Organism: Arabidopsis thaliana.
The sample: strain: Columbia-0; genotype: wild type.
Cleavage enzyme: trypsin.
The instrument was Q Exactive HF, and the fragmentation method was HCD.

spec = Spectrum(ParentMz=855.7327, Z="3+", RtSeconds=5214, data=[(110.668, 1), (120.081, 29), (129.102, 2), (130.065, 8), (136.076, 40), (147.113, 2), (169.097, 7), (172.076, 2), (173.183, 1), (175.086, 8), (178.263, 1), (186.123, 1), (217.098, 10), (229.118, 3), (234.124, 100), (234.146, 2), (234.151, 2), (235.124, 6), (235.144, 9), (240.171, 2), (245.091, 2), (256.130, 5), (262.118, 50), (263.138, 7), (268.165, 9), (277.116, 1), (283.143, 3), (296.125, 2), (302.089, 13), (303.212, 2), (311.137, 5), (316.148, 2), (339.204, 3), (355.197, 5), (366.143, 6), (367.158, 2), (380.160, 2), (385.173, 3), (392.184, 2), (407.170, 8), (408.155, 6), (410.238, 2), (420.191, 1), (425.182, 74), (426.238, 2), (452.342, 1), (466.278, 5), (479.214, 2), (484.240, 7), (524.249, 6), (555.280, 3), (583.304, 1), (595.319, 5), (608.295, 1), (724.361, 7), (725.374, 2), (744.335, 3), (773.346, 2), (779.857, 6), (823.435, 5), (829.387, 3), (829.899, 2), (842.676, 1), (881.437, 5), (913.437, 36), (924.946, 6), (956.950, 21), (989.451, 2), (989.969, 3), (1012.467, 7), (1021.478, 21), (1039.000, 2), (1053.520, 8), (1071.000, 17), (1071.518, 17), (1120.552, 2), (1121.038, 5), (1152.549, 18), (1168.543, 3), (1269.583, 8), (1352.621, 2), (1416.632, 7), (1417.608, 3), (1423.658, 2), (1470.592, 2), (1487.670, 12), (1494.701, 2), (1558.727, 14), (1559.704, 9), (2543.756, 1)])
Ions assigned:
y1 +K	147.113
y2 +R	303.212
y3 +Y	466.278
y4 +E	595.319
y5 +E	724.361
y6 +V	823.435
y8 +TE	1053.520
y9 +D	1168.543
y10 +T	1269.583
y11 +M(+15.99)	1416.632
y12 +A	1487.670
y12²⁺	744.335
y13²⁺ +A	779.857
y14²⁺ +V	829.387
y16²⁺ +PA	913.437
y17²⁺ +S	956.950
y18²⁺ +E	1021.478
y19²⁺ +V	1071.000
y20²⁺ +Y	1152.549
b2 +NF	262.118
b3 +Y	425.182
b4 +V	524.249
y1-H2O	129.102
y13-CH4SO	1494.701
y16-CH4SO²⁺	881.437
y17-CH4SO²⁺	924.946
y18-H2O²⁺	1012.467
b2-NH3	245.091
b3-H2O	407.170
b3-NH3	408.155
a2	234.124
internal-PA	169.097
internal-VE	229.118
internal-YV-CO	235.144
internal-SPA	256.130
internal-YV	263.138
internal-PAV	268.165
internal-FY-CO	283.143
internal-FY	311.137
internal-VES	316.148
internal-PAVA	339.204
internal-SPAV	355.197
internal-ESPA	385.173
internal-YVE	392.184
internal-PAVAA	410.238
internal-YVES	479.214
imm F	120.081
imm Y	136.076
Shortlist:
1. NFYVESPAVAAM(+15.99)TDTEVEEYRK (0.99)
Mods: oxidation on M12 | Molecular formula: C112H169N27O40S | Precursor mass error: +0.9 ppm | Matched intensity: 79% | Bonds covered: 18 of 21 | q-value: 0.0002 | Protein match: DEAD-box ATP-dependent RNA helicase 20 (RH20, Q9C718) | Residues: 62-83 | Species: Arabidopsis thaliana | Neutral mass: 2564.176 Da | Order not shown by the fragments: N1-F2, P7-A8, T15-E16